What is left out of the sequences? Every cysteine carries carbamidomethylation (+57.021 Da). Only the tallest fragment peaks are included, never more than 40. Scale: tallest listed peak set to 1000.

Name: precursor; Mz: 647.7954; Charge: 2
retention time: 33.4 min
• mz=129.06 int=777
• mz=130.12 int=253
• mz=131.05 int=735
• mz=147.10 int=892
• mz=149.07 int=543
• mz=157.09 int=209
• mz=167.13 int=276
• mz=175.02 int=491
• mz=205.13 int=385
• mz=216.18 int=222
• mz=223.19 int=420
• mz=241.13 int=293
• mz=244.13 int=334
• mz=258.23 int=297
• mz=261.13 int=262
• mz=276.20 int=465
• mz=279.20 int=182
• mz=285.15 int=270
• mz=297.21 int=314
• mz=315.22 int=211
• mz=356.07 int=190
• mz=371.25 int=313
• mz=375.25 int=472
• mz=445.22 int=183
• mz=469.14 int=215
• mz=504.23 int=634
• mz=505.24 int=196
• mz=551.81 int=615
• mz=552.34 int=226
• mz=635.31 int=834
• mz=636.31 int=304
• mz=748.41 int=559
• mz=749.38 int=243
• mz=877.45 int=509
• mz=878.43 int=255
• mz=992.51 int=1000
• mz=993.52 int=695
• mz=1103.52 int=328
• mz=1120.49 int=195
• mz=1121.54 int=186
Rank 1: SSQDELMEVEK, high
Chemical formula: C52H87N13O23S
Monoisotopic mass: 1293.5758 Da
Precursor mass error: +0.3 ppm
Share of listed intensity explained: 58%
Backbone bonds with an ion: 8 of 10
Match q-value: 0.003
From protein: Serine/arginine repetitive matrix protein 2 (Srrm2, Q8BTI8)
Protein positions: 1193-1203
Protein's organism: Mus musculus
Peptide ends: one end was not made by the enzyme
Stretches of unproven order: E10-K11
Peak assignments:
  129.06 y(1)-H2O
  147.10 y(1) or a(2)
  157.09 b(2)-H2O
  175.02 b(2)
  258.23 y(2)-H2O
  276.20 y(2)
  285.15 b(3)-H2O
  375.25 y(3)
  504.23 y(4)
  505.24 y(4) isotope
  635.31 y(5)
  636.31 y(5) isotope
  748.41 y(6)
  749.38 y(6) isotope
  877.45 y(7)
  878.43 y(7) isotope
  992.51 y(8)
  993.52 y(8) isotope
  1120.49 y(9)

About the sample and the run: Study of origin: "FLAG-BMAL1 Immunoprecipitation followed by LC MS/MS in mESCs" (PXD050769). This one is from Mus musculus. Sample details: strain: embryonic stem cells; material: nuclear extract; genotype: FLAG-BMAL1 expressing; treatment: anti-FLAG immunoprecipitation; extract: anti-FLAG pull-down, on-bead tryptic digest. Digestion was done with trypsin. Spectra were recorded on LTQ Orbitrap using HCD fragmentation. Fragments were measured at unit resolution, so match them within 0.5 m/z.